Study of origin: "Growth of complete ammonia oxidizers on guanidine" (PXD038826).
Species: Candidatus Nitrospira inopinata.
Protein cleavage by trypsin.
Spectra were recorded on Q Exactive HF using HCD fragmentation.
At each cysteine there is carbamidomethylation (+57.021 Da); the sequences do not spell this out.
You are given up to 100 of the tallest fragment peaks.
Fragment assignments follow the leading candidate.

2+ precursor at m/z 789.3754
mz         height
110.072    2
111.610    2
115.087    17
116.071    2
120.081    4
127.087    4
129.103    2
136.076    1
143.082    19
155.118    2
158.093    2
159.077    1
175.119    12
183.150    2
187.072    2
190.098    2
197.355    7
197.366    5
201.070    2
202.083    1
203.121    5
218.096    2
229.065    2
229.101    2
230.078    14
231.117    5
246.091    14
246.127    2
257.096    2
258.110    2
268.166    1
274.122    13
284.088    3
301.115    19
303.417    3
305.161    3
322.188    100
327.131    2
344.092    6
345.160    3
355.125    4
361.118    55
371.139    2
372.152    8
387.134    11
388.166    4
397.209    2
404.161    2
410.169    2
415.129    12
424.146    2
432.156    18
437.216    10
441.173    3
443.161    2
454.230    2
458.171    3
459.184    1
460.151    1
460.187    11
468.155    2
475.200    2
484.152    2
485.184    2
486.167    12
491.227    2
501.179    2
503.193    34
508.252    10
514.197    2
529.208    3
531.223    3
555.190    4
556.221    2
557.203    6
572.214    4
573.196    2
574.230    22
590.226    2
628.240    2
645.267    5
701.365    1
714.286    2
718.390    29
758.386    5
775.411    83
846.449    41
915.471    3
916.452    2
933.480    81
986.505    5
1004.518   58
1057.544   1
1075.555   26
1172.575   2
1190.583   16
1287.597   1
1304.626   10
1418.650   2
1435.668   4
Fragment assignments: 175.119 [y1+ +R], 322.188 [y2+ +F], 437.216 [y3+ +D], 508.252 [y4+ +A], 718.390 [y6+ +PI], 775.411 [y7+ +G], 846.449 [y8+ +A], 933.480 [y9+ +S], 1004.518 [y10+ +A], 1075.555 [y11+ +A], 1190.583 [y12+ +D], 1304.626 [y13+ +N], 1435.668 [y14+ +M], 143.082 [b1+ +[Carbamyl]-V], 274.122 [b2+ +M], 388.166 [b3+ +N], 503.193 [b4+ +D], 574.230 [b5+ +A], 645.267 [b6+ +A], 158.093 [y1-NH3+], 305.161 [y2-NH3+], 491.227 [y4-NH3+], 701.365 [y6-NH3+], 758.386 [y7-NH3+], 915.471 [y9-H2O+], 916.452 [y9-NH3+], 986.505 [y10-H2O+], 1057.544 [y11-H2O+], 1172.575 [y12-H2O+], 1287.597 [y13-NH3+], 1418.650 [y14-NH3+], 371.139 [b3-NH3+], 485.184 [b4-H2O+], 486.167 [b4-NH3+], 556.221 [b5-H2O+], 557.203 [b5-NH3+], 628.240 [b6-NH3+], 714.286 [b7-H2O+], 115.087 [a1+], 246.127 [a2+], 475.200 [a4+], 159.077 [AS internal], 187.072 [DA internal], 202.083 [ND-CO internal], 218.096 [MN-CO internal], 230.078 [ND internal], 246.091 [MN internal], 258.110 [DAA internal], 268.166 [GPI internal], 301.115 [NDA internal], 361.118 [MND internal], 372.152 [NDAA internal], 397.209 [PIAD internal], 432.156 [MNDA internal], 120.081 [Imm-F]
First choice: [Carbamyl]-VMNDAASAGPIADFR
Confidence in the match: about even
Neutral mass: 1576.736 Da